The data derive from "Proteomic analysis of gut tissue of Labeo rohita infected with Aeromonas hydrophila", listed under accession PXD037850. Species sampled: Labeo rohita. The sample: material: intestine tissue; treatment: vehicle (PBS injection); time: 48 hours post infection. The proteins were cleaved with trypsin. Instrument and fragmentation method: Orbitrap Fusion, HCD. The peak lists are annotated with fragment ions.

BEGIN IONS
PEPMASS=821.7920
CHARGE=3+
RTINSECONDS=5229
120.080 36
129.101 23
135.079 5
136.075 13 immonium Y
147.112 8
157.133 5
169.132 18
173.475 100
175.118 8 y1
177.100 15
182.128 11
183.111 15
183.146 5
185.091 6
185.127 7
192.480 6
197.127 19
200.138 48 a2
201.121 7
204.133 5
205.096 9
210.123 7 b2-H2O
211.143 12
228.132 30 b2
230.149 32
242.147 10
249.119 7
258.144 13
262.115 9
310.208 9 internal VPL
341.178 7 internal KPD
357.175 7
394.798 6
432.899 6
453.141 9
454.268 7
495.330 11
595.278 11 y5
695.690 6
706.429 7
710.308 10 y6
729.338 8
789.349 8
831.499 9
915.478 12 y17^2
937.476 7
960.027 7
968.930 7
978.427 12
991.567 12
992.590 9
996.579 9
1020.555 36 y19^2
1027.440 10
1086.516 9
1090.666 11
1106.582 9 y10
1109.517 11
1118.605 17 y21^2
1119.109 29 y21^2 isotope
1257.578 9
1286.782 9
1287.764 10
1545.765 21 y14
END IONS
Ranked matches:
  QVPVPLVGKPDQVGLLLDYEAGR (0.90)
Formula: C112H183N29O33
Bond coverage: 8 of 22
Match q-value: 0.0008